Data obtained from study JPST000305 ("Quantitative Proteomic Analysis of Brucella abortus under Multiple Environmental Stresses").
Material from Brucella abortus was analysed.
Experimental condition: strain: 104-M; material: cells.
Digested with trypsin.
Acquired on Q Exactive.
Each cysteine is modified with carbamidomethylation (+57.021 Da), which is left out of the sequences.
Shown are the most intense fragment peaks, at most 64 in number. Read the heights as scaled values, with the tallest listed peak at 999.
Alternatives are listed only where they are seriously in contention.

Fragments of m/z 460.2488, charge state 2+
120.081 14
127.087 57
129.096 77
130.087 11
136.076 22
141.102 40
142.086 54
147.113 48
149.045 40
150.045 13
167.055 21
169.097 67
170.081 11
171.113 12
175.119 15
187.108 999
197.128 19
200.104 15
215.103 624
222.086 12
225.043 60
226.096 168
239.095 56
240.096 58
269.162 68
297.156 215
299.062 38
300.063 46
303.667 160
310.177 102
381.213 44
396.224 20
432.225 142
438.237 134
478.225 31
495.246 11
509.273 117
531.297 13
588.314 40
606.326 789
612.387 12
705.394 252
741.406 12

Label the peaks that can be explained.
187.108,a2
606.326,y6
215.103,b2
705.394,y7
297.156,int PAGA
303.667,y6++
438.237,y4
509.273,y5
310.177,y2
169.097,int PA
147.113,y1
381.213,y3
141.102,int PA-CO
136.076,imm Y
197.128,int VP
200.104,int AGA
130.087,y1-NH3

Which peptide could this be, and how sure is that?
DVVPAGAYK
Posterior probability: 99%

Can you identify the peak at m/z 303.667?
The ion at m/z 303.667 is y6++, corresponding to the last 6 residues (PAGAYK), charge 2+.

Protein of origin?
31 kDa immunogenic protein (bcsP31, P0A3T3), residues 242 to 250.

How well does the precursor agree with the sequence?
The expected m/z is 460.2478, making the error +2.1 ppm.

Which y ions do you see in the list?
y1, y2, y3, y4, y5, y6 and y7.